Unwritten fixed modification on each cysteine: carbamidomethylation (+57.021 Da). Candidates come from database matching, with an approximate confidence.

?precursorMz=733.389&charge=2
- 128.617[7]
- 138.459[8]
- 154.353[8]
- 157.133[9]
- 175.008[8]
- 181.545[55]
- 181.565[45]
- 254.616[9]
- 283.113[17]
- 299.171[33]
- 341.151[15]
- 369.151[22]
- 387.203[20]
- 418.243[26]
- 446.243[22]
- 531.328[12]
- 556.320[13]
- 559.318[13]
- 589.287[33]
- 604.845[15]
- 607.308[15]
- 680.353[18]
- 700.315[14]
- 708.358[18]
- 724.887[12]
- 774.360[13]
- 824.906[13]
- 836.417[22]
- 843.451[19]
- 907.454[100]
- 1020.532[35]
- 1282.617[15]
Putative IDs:
1. LANFLAQTEALM(ox)K	very strong
Modifications: oxidation on M12
Calculated mass: 1464.7647 Da
Explained intensity: 49%
Bond coverage: 6 of 12
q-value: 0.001
Specificity: one end was not made by the enzyme
Order taken from the database: L1-N3, E9-K13
Annotated peaks: 907.454 [y8]; 1020.532 [y9]; 299.171 [b3]; 418.243 [a4]; 836.417 [y7]; 446.243 [b4]; 843.451 [y8-CH4SO]; 708.358 [y6]; 607.308 [y5]; 559.318 [b5]; 724.887 [precursor-NH3++]; 531.328 [a5]; 157.133 [a2]

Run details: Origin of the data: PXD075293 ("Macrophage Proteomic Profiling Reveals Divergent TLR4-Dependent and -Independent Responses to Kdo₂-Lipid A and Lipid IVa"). Organism(s): Mus musculus. Recorded for this sample: strain: immortalized bone-marrow-derived macrophages (iBMDM); material: cells; genotype: AOAH knockout; treatment: Pam3CSK4 priming then transfected Kdo2-lipid A (double stimulation); time: 6 h priming then 24 h transfection. Proteins were digested with trypsin. Data were collected with HCD fragmentation on LTQ Orbitrap Elite.